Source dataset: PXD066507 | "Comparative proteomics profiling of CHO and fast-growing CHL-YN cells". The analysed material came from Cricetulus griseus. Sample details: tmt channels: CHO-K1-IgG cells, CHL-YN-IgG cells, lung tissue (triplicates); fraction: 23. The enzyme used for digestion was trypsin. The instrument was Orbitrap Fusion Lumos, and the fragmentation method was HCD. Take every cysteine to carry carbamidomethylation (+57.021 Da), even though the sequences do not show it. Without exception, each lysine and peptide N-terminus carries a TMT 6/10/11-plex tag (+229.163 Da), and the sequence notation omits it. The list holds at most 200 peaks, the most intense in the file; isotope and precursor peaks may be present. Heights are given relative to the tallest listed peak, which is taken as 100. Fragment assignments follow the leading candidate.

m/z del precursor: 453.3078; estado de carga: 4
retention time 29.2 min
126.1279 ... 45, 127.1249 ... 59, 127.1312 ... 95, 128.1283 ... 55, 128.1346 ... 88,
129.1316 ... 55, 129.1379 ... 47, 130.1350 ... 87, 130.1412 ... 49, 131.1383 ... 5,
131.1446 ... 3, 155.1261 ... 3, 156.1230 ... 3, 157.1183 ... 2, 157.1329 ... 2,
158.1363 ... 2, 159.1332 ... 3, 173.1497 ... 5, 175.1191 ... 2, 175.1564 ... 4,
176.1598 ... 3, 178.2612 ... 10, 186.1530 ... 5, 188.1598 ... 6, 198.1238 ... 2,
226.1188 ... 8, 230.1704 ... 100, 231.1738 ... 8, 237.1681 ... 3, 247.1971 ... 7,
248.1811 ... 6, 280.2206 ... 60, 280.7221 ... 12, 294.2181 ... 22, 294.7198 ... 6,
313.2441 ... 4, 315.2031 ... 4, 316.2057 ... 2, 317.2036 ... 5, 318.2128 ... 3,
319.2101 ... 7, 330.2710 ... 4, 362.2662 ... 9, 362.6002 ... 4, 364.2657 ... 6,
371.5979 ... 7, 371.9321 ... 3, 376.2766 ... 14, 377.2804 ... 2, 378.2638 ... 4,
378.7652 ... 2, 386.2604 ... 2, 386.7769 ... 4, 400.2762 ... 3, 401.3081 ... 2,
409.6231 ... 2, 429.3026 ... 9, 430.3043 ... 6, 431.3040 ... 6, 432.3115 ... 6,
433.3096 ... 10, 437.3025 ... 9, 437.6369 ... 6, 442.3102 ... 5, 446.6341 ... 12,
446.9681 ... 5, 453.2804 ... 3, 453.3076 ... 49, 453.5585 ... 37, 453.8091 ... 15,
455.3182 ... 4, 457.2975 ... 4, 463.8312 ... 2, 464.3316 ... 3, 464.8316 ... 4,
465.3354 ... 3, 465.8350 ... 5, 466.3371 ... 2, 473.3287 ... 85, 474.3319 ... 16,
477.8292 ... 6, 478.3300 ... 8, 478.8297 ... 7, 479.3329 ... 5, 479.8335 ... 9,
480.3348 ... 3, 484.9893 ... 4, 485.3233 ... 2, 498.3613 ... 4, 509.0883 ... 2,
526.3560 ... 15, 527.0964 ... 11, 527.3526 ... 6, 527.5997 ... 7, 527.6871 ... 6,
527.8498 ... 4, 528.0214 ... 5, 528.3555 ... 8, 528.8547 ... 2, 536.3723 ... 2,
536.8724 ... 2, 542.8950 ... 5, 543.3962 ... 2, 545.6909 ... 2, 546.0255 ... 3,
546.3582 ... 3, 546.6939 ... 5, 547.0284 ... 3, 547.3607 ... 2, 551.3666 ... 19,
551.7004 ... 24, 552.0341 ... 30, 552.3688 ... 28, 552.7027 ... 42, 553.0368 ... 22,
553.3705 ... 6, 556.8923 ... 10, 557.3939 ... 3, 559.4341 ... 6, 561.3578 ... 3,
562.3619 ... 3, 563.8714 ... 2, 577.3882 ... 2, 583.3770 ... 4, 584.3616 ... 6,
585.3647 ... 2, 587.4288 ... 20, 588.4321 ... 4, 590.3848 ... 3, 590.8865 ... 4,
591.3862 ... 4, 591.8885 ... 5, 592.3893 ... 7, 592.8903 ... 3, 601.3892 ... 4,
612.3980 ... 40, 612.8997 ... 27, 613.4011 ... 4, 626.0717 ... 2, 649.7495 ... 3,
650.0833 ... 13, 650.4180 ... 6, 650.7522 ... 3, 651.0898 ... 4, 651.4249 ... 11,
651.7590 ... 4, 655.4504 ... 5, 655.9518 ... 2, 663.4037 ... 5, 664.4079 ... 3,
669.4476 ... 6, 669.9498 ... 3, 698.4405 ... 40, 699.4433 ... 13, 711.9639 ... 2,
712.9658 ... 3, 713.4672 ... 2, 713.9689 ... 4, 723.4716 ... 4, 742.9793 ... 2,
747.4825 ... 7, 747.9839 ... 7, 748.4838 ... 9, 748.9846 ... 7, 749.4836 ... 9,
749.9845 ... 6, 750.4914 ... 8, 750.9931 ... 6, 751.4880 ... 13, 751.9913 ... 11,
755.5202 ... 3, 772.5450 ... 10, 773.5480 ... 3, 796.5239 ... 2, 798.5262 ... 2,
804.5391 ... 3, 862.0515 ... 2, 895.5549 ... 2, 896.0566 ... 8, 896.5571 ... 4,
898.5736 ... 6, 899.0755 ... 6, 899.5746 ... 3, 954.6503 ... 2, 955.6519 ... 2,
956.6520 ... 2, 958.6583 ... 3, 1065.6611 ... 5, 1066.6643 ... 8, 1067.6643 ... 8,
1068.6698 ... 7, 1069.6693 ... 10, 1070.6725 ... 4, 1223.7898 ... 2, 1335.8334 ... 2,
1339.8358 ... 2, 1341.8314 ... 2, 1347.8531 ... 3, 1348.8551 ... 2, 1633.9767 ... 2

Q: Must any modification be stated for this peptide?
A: No reportable modification.

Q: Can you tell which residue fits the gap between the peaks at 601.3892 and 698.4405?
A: The separation is 97.0513, consistent with proline (P) at residue mass 97.0528.

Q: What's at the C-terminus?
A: Lysine, written K.

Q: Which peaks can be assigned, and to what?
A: 376.2766: y1 +K; 473.3287: y2 +P; 237.1681: y2++; 601.3892: y3 +Q; 698.4405: y4 +P; 528.3555: y5++ +K; 563.8714: y6++ +A; 1223.7898: y7 +P; 612.3980: y7++; 587.4288: b1 +K; 294.2181: b1++; 755.5202: b3 +PA; 378.2638: b3++; 556.8923: b4++ +K; 371.5979: b4+++; 669.4476: b6++ +PQ; 446.6341: b6+++; 455.3182: y2-H2O; 583.3770: y3-H2O; 584.3616: y3-NH3; 559.4341: a1; 453.3076: precursor++++; 526.3560: PAK internal; 230.1704: whole tag; 126.1279: reporter ion; 127.1249: reporter ion; 127.1312: reporter ion; 128.1283: reporter ion; 128.1346: reporter ion; 129.1316: reporter ion; 129.1379: reporter ion; 130.1350: reporter ion; 130.1412: reporter ion; 131.1383: reporter ion; 131.1446: reporter ion; 231.1738: whole tag 13C; 294.7198: b1++ 13C; 371.9321: b4+++ 13C; 377.2804: y1 13C; 378.7652: b3++ 13C; 446.9681: b6+++ 13C; 453.5585: precursor++++ 13C; 453.8091: precursor++++ 13C2; 474.3319: y2 13C; 528.8547: y5++ 13C; 557.3939: b4++ 13C; 585.3647: y3-NH3 13C; 588.4321: b1 13C; 612.8997: y7++ 13C; 613.4011: y7++ 13C2; 669.9498: b6++ 13C; 699.4433: y4 13C

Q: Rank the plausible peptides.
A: {"KPAKPQPK": "99%"}

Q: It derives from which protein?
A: YTH domain-containing family protein (Ythdf3, A0A8C2MVC1), residues 247 to 254; number of other genes with the same peptide: 2.

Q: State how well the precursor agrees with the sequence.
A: Compared with the calculated m/z (453.3076), the error amounts to +0.5 ppm.

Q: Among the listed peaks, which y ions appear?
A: y1, y2, y3, y4, y5, y6 and y7.

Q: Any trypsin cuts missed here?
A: The peptide contains none.